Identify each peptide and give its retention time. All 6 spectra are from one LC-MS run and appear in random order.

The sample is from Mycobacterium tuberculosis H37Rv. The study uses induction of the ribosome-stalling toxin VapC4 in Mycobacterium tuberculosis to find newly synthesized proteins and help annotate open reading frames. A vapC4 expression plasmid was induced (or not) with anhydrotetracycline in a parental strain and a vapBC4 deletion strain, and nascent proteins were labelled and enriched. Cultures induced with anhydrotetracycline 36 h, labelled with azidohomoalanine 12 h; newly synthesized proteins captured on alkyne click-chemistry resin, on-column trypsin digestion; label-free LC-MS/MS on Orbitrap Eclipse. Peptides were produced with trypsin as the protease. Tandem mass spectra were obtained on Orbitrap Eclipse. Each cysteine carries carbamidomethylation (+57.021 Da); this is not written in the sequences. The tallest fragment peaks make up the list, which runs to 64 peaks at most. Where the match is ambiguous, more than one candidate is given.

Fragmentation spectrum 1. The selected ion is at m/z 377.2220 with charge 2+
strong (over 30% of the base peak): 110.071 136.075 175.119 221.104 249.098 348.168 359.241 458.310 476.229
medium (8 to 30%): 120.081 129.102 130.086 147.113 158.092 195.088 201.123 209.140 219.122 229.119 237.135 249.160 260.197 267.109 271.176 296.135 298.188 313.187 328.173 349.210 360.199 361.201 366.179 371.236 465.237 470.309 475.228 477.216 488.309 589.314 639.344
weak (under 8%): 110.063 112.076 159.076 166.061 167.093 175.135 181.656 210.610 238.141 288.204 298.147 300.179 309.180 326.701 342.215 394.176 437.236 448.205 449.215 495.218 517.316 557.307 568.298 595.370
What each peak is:
ion	m/z
immonium H	110.071
y1-NH3	158.092
b2	159.076
y1	175.119
y2-NH3	271.176
y2	288.204
b3	296.135
y5++	298.188
y6++	326.701
y3-NH3	342.215
y3	359.241
y4	458.310
y5	595.370
Match: TGHVALR
Estimated probability: 99%
Retention time: 22.8 min

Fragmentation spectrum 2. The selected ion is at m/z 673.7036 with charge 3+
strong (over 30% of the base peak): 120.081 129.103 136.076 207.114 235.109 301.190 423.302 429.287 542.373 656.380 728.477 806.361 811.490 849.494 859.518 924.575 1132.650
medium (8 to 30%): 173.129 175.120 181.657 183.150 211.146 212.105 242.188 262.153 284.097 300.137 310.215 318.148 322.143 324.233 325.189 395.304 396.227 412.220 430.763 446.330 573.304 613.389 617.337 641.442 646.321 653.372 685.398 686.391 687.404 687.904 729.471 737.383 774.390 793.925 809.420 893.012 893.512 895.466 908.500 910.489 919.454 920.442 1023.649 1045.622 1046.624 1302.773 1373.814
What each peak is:
ion	m/z
y1-H2O	129.103
immonium Y	136.076
a2	207.114
internal-PN	212.105
b2	235.109
internal-IK	242.188
y3	301.190
b3	322.143
internal-PNL	325.189
internal-PNLA	396.227
y4	429.287
y5	542.373
y6	641.442
b6	646.321
y14++	687.404
y14++ 13C	687.904
y7	728.477
b8	774.390
y17++	849.494
y8	859.518
y18++	893.012
y18++ 13C	893.512
b18++	908.500
y10	1045.622
y10 13C	1046.624
y11	1132.650
y13	1302.773
y14	1373.814
Match: YASPNLAGISSVMSVIKPGK
Estimated probability: 99%
Retention time: 103.4 min

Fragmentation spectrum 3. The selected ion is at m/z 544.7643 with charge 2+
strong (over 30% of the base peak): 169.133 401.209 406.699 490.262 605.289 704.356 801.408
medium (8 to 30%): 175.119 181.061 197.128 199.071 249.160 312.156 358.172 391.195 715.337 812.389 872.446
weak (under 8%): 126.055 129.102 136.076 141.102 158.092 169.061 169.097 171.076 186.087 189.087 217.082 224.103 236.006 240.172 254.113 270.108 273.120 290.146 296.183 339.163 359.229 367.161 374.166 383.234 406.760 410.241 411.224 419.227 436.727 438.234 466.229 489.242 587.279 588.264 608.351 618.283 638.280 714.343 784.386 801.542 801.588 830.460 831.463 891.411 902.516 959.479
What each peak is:
ion	m/z
internal-AP-CO	141.102
y1-NH3	158.092
internal-AP	169.097
internal-PV-CO	169.133
y1	175.119
a2	189.087
internal-PV	197.128
b2-H2O	199.071
b2	217.082
b3-H2O	270.108
y2-NH3	273.120
y2	290.146
internal-PVD	312.156
b4-H2O	367.161
y3-NH3	374.166
y3	391.195
y7++	401.209
internal-PVDV	411.224
y8++	436.727
b5-H2O	466.229
y4	490.262
y5-H2O	587.279
y5-NH3	588.264
y5	605.289
y6	704.356
y7-NH3	784.386
y7	801.408
y8	872.446
y9	959.479
Match: ESAPVDVTDR
Estimated probability: 99%
Probable second peptide in the scan: YLPPEAQDR, 2+, precursor 544.77. Ions: y4 489.242, y5 618.283, y6 715.337, y7 812.389
Retention time: 39.3 min

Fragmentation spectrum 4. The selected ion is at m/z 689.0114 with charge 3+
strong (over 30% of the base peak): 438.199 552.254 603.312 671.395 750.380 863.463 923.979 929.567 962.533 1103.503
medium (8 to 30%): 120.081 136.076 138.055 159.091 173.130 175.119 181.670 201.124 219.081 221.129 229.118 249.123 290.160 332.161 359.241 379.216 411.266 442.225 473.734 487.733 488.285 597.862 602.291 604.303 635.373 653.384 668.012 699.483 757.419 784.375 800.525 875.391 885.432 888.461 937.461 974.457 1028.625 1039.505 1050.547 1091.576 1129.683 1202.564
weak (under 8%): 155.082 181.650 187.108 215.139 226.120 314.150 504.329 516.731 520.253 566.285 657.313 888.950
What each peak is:
ion	m/z
immonium F	120.081
b2-CH4SO	155.082
y1	175.119
internal-VE-CO	201.124
b2	219.081
b3-CH4SO	226.120
internal-VE	229.118
b6-NH3++	314.150
y3	359.241
b8++	438.199
b9++	487.733
y4	488.285
b10++	552.254
y5	603.312
y6	750.380
y7	863.463
b8	875.391
y15++	888.461
y16++	923.979
y8	962.533
b9	974.457
b10-CH4SO	1039.505
y9	1091.576
b10	1103.503
b11	1202.564
Match: AM(+15.99)ATRPACVEVLFDELAR
Estimated probability: 99%
Probable second peptide in the scan: FTTVETAVLAVVK, 2+, precursor 689.40. Ions: b2 249.123, y7 699.483, y8 800.525, y9 929.567, y11 1129.683
Retention time: 103.9 min

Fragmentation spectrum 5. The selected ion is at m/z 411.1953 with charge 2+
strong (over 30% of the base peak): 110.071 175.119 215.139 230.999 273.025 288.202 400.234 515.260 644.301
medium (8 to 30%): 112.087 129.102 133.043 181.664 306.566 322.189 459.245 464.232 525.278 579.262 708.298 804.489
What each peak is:
ion	m/z
immonium R-NH3	112.087
y1	175.119
a2	215.139
y4	464.232
y5-CH4SO	515.260
y5	579.262
y6-CH4SO	644.301
y6	708.298
Match: IEDAAM(+15.99)R
Estimated probability: 99%
Retention time: 20.0 min

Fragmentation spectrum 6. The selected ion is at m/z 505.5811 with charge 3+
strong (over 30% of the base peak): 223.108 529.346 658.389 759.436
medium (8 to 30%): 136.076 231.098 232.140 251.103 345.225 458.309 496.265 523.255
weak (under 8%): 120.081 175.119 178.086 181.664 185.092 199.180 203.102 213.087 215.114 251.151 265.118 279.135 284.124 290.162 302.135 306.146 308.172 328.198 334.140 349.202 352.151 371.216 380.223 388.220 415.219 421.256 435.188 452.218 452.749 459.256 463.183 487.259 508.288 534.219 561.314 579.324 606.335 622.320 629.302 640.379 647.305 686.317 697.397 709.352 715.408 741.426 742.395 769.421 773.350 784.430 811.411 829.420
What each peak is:
ion	m/z
immonium Y	136.076
b3	308.172
y4-CH4SO	388.220
b4	421.256
y4-NH3	435.188
y4	452.218
y5-CH4SO	459.256
b5	508.288
y5	523.255
b6-H2O	561.314
b6	579.324
y6-CH4SO	622.320
y6	686.317
y7-CH4SO	709.352
b7	742.395
y7	773.350
b8-H2O	811.411
b8	829.420
Match: GIHISAYSYASM(+15.99)AK
Estimated probability: 99%
Probable second peptide in the scan: SYTEALIGR, 2+, precursor 505.27. Ions: y1 175.119, y2 232.140, b2 251.103, y3 345.225, b3 352.151, y4 458.309, y5 529.346, y6 658.389, y7 759.436
Retention time: 61.5 min